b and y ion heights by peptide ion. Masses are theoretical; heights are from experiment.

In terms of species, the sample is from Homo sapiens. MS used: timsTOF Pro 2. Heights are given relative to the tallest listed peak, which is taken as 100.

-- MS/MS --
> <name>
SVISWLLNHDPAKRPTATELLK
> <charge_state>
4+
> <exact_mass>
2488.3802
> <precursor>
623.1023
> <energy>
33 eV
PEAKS
583.304  84 b10++;
662.901  100 y12++;
667.349  24 b12++;
686.387  65 b6;
731.396  52 b13++;
845.965  55 y15++;
872.509  19 y8;
902.507  99 y16++;
959.049  55 y17++;
1324.795  17 y12

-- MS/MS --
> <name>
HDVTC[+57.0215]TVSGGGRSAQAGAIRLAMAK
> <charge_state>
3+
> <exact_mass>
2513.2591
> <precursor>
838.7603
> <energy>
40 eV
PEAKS
253.093  65 b2;
352.162  100 b3;
453.209  79 b4;
757.344  55 b15++;
779.436  86 y16++;
813.356  36 b7;
851.462  60 y18++;
900.997  72 y19++;
1031.536  92 y21++;
1082.060  53 y22++;
1083.545  78 b22++;
1131.594  78 y23++;
1189.107  98 y24++

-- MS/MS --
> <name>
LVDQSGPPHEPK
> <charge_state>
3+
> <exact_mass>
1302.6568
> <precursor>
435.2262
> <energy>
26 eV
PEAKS
244.166  69 y2;
328.187  55 b3;
381.201  100 y7++;
424.717  88 y8++;
456.245  34 b4;
510.267  65 y4;
546.259  71 y10++;
595.794  82 y11++;
600.299  23 b6;
607.320  66 y5;
704.373  46 y6;
761.394  62 y7;
848.426  34 y8;
976.485  36 y9;
1091.512  29 y10

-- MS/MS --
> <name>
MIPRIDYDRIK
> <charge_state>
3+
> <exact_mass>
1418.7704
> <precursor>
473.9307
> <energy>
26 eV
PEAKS
245.132  23 b2;
347.698  22 y5++;
416.298  22 y3;
531.325  17 y4;
539.804  16 y8++;
588.330  100 y9++;
611.370  19 b5;
644.872  27 y10++;
694.388  27 y5;
726.397  21 b6;
809.415  13 y6;
922.499  14 y7

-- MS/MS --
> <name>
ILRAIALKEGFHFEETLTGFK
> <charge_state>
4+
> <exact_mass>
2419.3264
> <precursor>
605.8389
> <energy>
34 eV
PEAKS
351.203  89 y3;
452.250  83 y4;
454.314  45 b4;
565.334  70 y5;
567.398  53 b5;
604.801  61 y10++;
606.877  93 b11++;
638.435  86 b6;
666.382  55 y6;
675.406  70 b12++;
678.335  58 y11++;
706.846  85 y12++;
748.940  92 b13++;
751.519  70 b7;
771.367  44 y13++;
795.425  45 y7;
835.415  55 y14++;
877.983  83 b15++;
891.957  100 y15++;
924.467  33 y8;
927.475  56 y16++;
928.507  70 b16++;
985.049  37 b17++;
1035.573  39 b18++;
1071.536  37 y9;
1208.595  55 y10

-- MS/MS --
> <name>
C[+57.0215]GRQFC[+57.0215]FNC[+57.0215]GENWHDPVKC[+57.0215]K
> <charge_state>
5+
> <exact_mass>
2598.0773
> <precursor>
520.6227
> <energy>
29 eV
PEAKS
307.143  87 y2;
316.183  69 y5++;
435.238  39 y3;
442.226  53 y7++;
592.287  100 y9++;
631.360  45 y5;
644.244  53 b10++;
649.287  100 b5;
746.387  13 y6;
809.318  13 b6;
822.356  62 y13++;
883.445  32 y7

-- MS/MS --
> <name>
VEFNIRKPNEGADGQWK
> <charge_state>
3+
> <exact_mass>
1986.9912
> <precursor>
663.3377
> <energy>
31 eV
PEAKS
229.118  31 b2;
333.192  30 y2;
376.187  38 b3;
444.259  43 b7++;
461.251  45 y3;
490.230  27 b4;
518.272  38 y4;
549.806  48 b9++;
551.252  60 y10++;
603.314  38 b5;
614.328  52 b10++;
615.299  49 y11++;
633.299  26 y5;
642.838  24 b11++;
678.357  15 b12++;
693.350  48 y12++;
704.336  33 y6;
735.870  65 b13++;
749.892  35 y13++;
759.415  18 b6;
761.358  38 y7;
764.381  27 b14++;
806.913  100 y14++;
828.410  40 b15++;
880.447  85 y15++;
887.510  20 b7;
890.400  23 y8;
921.450  62 b16++;
944.969  87 y16++;
1004.443  18 y9;
1101.496  21 y10;
1229.591  35 y11

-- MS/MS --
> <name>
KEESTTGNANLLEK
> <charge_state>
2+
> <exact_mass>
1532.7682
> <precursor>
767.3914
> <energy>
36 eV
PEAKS
276.155  58 y2;
676.315  100 b6;
687.404  62 y6;
801.446  72 y7;
847.379  45 b8;
858.468  52 y8;
918.416  57 b9;
959.516  100 y9;
1060.563  62 y10;
1276.638  10 y12;
1387.670  65 b13

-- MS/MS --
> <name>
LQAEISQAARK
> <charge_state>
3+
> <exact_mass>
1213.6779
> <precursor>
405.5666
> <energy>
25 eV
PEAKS
313.187  45 b3;
330.693  26 y6++;
374.251  41 y3;
387.235  37 y7++;
442.230  18 b4;
445.288  35 y4;
451.756  37 y8++;
487.275  23 y9++;
534.793  30 b10++;
551.304  27 y10++;
555.314  25 b5;
573.347  35 y5;
642.346  8 b6;
660.379  100 y6;
773.463  6 y7;
841.441  23 b8;
902.505  21 y8;
973.543  32 y9

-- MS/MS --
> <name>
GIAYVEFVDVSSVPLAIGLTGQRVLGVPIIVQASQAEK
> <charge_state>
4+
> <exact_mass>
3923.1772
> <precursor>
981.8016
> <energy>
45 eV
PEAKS
242.150  40 b3;
347.193  32 y3;
381.193  41 y7++;
405.213  26 b4;
430.727  47 y8++;
475.251  43 y4;
504.282  35 b5;
562.283  25 y5;
592.338  82 y11++;
633.320  39 y6;
633.324  85 b6;
670.383  23 y13++;
761.379  100 y7;
780.393  39 b7;
854.509  39 y16++;
860.447  58 y8;
879.461  76 b8;
918.539  26 y17++;
947.049  26 y18++;
973.531  39 y9;
994.488  28 b9;
997.573  21 y19++;
1054.115  23 y20++;
1082.626  75 y21++;
1086.615  15 y10;
1093.556  42 b10;
1139.168  29 y22++;
1174.687  31 y23++;
1180.589  3 b11;
1183.668  52 y11;
1231.229  14 y24++;
1236.678  26 b24++;
1267.620  18 b12;
1279.755  72 y25++;
1282.737  23 y12;
1293.220  43 b25++;
1321.731  16 b26++;
1329.289  6 y26++;
1339.758  10 y13;
1366.689  22 b13;
1371.266  37 b27++;
1372.805  26 y27++;
1416.321  30 y28++;
1452.842  20 y14;
1465.855  27 y29++;
1523.369  25 y30++;
1647.863  12 b16

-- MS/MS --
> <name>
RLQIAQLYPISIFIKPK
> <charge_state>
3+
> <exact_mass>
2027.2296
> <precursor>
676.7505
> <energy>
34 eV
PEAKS
355.719  28 b6++;
372.261  22 y3;
398.251  34 b3;
412.261  47 b7++;
473.310  52 y8++;
485.345  25 y4;
511.335  31 b4;
521.837  100 y9++;
542.319  40 b9++;
582.372  92 b5;
598.861  51 b10++;
603.368  60 y10++;
632.413  13 y5;
642.377  28 b11++;
710.431  48 b6;
745.497  36 y6;
823.515  70 b7;
832.529  66 y7;
945.613  18 y8;
986.578  48 b8;
1042.666  33 y9;
1196.715  7 b10;
1205.729  22 y10